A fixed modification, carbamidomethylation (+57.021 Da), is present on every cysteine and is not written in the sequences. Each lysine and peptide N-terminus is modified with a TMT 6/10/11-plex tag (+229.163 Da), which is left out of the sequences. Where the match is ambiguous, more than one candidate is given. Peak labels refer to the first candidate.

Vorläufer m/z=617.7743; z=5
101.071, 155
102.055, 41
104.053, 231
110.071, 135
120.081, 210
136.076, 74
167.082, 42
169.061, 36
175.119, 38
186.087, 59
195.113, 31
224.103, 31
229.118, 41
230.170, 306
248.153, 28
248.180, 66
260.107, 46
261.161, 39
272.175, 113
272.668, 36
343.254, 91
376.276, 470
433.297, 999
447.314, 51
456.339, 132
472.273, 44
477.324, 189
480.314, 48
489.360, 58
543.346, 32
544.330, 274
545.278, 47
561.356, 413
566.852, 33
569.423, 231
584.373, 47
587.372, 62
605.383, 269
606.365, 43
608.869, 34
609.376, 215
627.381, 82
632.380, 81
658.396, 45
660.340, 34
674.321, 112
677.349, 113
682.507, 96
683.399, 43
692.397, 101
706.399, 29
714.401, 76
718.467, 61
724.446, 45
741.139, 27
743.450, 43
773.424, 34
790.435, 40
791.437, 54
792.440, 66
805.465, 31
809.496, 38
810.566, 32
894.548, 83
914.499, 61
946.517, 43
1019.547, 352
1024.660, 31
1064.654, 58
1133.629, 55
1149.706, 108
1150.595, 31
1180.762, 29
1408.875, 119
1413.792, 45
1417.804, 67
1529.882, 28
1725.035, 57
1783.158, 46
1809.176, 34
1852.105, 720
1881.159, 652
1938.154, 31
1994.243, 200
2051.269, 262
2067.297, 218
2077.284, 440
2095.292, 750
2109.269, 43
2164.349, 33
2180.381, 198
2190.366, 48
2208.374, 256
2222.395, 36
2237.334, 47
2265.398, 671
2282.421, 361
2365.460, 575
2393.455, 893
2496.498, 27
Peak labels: y(1) at 376.276, y(2) at 433.297, y(3) at 561.356, y(4) at 692.397, b(1) at 343.254, b(2) at 456.339, b(3) at 569.423, b(4) at 682.507, b(6) at 810.566, b(8) at 1024.660, b(9) at 1180.762, b(11) at 1408.875, b(13) at 1881.159, b(14) at 1994.243, b(15) at 2095.292, b(16) at 2208.374, b(17) at 2265.398, b(18) at 2393.455, y(3)-H2O at 543.346, y(3)-NH3 at 544.330, y(3)-NH3^2 at 272.668, b(15)-H2O at 2077.284, b(16)-H2O at 2190.366, a(15) at 2067.297, a(16) at 2180.381, a(18) at 2365.460, GQ internal at 186.087, LD internal at 229.118, QM internal at 260.107, Q immonium at 101.071, M immonium at 104.053, intact tag at 230.170
Best match: LLLLAGVDRLDKDLTIGQMQGK
Est. probability: 99%
Modified residues: only the fixed ones
Formula: C129[13C]12H245N32[15N]3O38S
Calculated mass: 3083.8349 Da
Mass error: +0.1 ppm
Bonds covered: 17 of 21
Measured neutral mass: 3083.835 Da
Residues the ladder does not order: A5-G6, V7-D8, L10-D11, K12-D13

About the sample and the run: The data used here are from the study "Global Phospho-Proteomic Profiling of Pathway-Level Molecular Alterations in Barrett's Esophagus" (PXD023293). The biological source of the sample is Homo sapiens. Pilot study mapping proteome and phosphoproteome changes in Barrett's esophagus lesions versus paired adjacent normal squamous tissue and biopsies from non-Barrett's patients. Two cohorts of ten biopsies each (discovery, deeply fractionated; validation, shallow) were TMT-multiplexed, with phosphopeptide enrichment. Recorded for this sample: material: esophageal biopsy; multiplexed: Barrett's esophagus, paired adjacent normal and non-Barrett's control biopsies. Digestion: trypsin. Acquired on Q Exactive HF-X. The peak lists were processed by MaxQuant, which moves fragments of known charge to their 1+ m/z.